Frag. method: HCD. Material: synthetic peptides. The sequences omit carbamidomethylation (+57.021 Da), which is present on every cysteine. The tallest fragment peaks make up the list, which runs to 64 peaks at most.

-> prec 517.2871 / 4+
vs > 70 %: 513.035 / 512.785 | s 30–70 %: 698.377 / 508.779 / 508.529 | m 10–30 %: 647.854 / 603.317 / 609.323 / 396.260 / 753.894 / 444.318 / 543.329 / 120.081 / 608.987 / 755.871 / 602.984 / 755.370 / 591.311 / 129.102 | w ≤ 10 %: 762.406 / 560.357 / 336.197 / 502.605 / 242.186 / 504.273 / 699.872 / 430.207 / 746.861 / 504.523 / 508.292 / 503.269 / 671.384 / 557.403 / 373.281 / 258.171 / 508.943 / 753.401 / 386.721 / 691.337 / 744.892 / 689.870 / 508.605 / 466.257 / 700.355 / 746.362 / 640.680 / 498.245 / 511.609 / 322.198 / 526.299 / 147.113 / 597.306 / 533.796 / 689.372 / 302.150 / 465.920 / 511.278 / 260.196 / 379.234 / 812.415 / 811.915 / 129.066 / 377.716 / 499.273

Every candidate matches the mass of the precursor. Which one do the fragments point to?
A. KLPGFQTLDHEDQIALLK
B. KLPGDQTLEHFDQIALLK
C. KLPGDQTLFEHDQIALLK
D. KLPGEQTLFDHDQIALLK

The peptide is KLPGFQTLDHEDQIALLK (A).

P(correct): 99%
Peak annotations: Imm-F = 120.081; y1-H2O+ = 129.102; y1+ = 147.113; b2+ = 242.186; y2+ = 260.196; PGF internal = 302.150; b6++ = 336.197; y3+ = 373.281; b7-H2O++ = 377.716; b4-NH3+ = 379.234; b7++ = 386.721; b4+ = 396.260; PGFQ internal = 430.207; y4+ = 444.318; y12+++ = 465.920; y12+++ iso1 = 466.257; y13+++ = 508.605; y13+++ iso1 = 508.943; prec-H2O++++ = 512.785; prec-NH3++++ = 513.035; b5-NH3+ = 526.299; y9++ = 533.796; b5+ = 543.329; y5+ = 557.403; y10++ = 591.311; b16+++ = 602.984; b16+++ iso1 = 603.317; y16+++ = 608.987; y16+++ iso1 = 609.323; b17+++ = 640.680; y11++ = 647.854; b6+ = 671.384; y12-H2O++ = 689.372; y12-NH3++ = 689.870; b12++ = 691.337; y12++ = 698.377; b13-H2O++ = 746.362; b13-NH3++ = 746.861; y13-H2O++ = 753.401; y13-NH3++ = 753.894; b13++ = 755.370; b13++ iso1 = 755.871; y13++ = 762.406; b14++ = 811.915; b14++ iso1 = 812.415